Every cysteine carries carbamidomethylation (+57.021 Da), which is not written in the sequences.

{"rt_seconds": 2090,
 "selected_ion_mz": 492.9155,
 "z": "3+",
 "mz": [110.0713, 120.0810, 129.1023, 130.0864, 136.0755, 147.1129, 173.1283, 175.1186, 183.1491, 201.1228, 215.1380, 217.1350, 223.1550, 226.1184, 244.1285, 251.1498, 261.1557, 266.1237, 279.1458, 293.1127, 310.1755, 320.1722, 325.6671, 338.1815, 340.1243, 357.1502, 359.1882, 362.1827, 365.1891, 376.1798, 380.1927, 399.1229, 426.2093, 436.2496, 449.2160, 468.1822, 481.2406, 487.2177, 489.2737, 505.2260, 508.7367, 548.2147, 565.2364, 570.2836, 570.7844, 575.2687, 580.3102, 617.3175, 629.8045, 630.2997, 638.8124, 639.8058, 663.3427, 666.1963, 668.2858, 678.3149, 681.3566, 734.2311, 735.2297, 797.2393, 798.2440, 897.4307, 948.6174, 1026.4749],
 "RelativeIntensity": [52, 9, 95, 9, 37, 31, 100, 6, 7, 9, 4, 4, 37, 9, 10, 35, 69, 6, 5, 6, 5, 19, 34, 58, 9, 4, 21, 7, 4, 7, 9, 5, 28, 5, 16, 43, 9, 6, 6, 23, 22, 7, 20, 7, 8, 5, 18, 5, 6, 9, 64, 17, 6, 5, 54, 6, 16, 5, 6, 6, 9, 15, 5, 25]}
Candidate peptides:
* SIHIETKYEDNK (prob. 99%)
PTMs: none
Intensity explained: 75%
Bonds covered: 10 of 11
Source protein: Cytoplasmic phosphatidylinositol transfer protein 1 (PITPNC1, Q9UKF7)
Species: Homo sapiens
Residues whose order the peaks leave open: S1-I2
Peaks accounted for: y1 +K (147.1129) | y2 +N (261.1557) | y3 +D (376.1798) | y4 +E (505.2260) | y5 +Y (668.2858) | y7 +TK (897.4307) | y7++ (449.2160) | y8 +E (1026.4749) | y9++ +I (570.2836) | y10++ +H (638.8124) | y10+++ (426.2093) | b2 +SI (201.1228) | b3 +H (338.1815) | b5 +IE (580.3102) | b6 +T (681.3566) | y1-H2O (129.1023) | y1-NH3 (130.0864) | y2-NH3 (244.1285) | y4-H2O (487.2177) | y10-H2O++ (629.8045) | y10-NH3++ (630.2997) | b3-H2O (320.1722) | b4-H2O++ (217.1350) | b6-H2O (663.3427) | a2 (173.1283) | int(IH-CO) (223.1550) | int(IH) (251.1498) | int(YE) (293.1127) | int(HIE-H2O) (362.1827) | int(HIE) (380.1927) | int(HIET) (481.2406) | imm(H) (110.0713) | imm(Y) (136.0755) | y9++ 13C (570.7844)

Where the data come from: The biological material was derived from Homo sapiens. These are HCD spectra.